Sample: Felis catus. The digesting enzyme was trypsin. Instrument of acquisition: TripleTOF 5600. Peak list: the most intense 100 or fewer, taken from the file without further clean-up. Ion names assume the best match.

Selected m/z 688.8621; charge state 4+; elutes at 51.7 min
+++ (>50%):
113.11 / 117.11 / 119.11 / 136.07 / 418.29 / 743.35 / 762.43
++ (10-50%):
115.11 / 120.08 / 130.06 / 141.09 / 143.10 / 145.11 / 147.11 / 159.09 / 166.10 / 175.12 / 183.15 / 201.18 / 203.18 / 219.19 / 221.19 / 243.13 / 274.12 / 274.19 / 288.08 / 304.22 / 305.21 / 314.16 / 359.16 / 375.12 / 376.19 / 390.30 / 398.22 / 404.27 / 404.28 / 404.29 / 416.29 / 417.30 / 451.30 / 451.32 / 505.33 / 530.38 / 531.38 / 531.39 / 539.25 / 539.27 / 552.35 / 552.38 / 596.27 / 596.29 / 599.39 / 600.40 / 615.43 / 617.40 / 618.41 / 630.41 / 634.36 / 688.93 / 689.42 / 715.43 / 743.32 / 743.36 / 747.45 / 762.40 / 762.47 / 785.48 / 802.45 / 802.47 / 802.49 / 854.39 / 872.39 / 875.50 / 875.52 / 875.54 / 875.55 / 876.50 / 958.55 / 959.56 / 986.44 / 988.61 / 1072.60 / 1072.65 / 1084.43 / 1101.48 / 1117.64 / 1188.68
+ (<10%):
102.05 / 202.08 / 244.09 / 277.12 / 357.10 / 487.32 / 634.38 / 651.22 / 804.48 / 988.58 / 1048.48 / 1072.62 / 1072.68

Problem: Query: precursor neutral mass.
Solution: 2751.419 Da, from (m/z − 1.00728) × 4.

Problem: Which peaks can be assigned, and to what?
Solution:
y1: 451.32
y2: 552.38
y3: 715.43
y4: 802.47
b1: 404.28
b2: 505.33
b3: 634.38
b4: 762.43
b5: 875.52
b6: 988.61
b7: 1117.64
b8: 1188.68
b2-H2O: 487.32
int. TEQ: 359.16
imm E: 102.05
imm Y: 136.07
intact tag: 305.21
reporter ion: 113.11
reporter ion: 115.11
reporter ion: 117.11
reporter ion: 119.11

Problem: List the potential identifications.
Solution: [+304.2054]-VTEQLIEAISNGDFESYTK[+304.2054] - 99%

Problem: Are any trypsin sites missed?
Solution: No, none.